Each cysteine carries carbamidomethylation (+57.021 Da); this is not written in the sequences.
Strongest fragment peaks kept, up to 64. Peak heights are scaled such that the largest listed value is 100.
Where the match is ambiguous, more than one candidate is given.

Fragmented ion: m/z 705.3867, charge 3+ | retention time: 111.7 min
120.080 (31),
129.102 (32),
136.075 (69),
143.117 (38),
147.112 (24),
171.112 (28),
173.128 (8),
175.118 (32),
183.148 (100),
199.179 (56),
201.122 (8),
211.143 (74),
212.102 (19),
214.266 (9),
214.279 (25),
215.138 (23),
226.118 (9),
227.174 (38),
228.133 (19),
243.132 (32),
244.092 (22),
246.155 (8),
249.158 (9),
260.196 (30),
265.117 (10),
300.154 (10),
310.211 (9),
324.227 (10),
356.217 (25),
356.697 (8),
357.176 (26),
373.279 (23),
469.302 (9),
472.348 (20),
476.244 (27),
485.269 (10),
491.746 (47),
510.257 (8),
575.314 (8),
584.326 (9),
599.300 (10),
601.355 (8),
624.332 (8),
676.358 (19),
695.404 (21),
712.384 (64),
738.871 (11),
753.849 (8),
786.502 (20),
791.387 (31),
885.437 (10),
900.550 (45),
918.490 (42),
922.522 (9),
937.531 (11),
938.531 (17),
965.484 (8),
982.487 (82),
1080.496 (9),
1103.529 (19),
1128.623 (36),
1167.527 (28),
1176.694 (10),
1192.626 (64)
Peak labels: y8+ 982.487; immonium Y 136.075; y10+ 1192.626; b6+ 712.384; a2+ 199.179; y8++ 491.746; y8-CH4SO+ 918.490; b2+ 227.174; y10-CH4SO+ 1128.623; y1-H2O+ 129.102; y2+ 260.196; LDQ internal 357.176; b3+ 356.217; y1+ 147.112; y7+ 885.437; LPL internal 324.227; b5+ 584.326; b4+ 469.302; b8+ 922.522
Peptide call: LIELDQPLPLPSYEM(+15.99)VLK
Posterior probability: 0.99
Mods: oxidation on M15
Calculated monoisotopic mass: 2113.1381 Da
Precursor mass error: +0.1 ppm
Apparently also in the isolation window: LNKEPIIEYLNSNIVLLK [z=3] - b2+ 228.133; y3+ 373.279; y4+ 472.348; b4+ 485.269; b6+ 695.404; y7+ 786.502; y8+ 900.550; b8+ 937.531; y10+ 1176.694

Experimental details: The protease here was trypsin. The mass spectrometer was Q Exactive HF.